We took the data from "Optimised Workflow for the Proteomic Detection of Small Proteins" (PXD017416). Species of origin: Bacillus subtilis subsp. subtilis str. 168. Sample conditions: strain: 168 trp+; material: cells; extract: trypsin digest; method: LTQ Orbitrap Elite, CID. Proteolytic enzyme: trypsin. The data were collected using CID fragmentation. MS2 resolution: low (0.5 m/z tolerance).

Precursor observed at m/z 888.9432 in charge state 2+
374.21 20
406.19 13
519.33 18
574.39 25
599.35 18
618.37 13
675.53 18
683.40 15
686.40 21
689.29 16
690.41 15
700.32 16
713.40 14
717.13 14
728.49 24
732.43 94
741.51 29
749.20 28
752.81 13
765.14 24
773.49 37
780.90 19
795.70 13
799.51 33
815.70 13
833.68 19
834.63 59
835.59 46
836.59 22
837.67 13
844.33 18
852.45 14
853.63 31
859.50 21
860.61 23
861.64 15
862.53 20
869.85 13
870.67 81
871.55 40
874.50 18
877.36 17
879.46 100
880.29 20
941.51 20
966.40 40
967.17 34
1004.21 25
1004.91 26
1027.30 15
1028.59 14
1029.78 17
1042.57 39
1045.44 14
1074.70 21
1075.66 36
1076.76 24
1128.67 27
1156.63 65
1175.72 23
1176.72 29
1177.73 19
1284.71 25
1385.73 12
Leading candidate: ESYLQNYFGTTVNIK (very strong, 99%)
Error: -0.7 ppm; Share of listed intensity explained: 28%; Cleavages seen: 9 of 14; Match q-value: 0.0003; Source protein: Stage 0 sporulation protein J (spo0J, P26497); Protein's organism: Bacillus subtilis; Precursor neutral mass: 1775.872 Da; Stretches of unproven order: E1-S2, Y3-L4, T11-V12, N13-K15
Matched peaks:
y3: 374.21
y5: 574.39
y6: 675.53
y7: 732.43
y8: 879.46
y9: 1042.57
y10: 1156.63
y11: 1284.71
y13++: 780.90
b8: 1045.44
y8-NH3: 862.53
b12-H2O: 1385.73
y8 13C: 880.29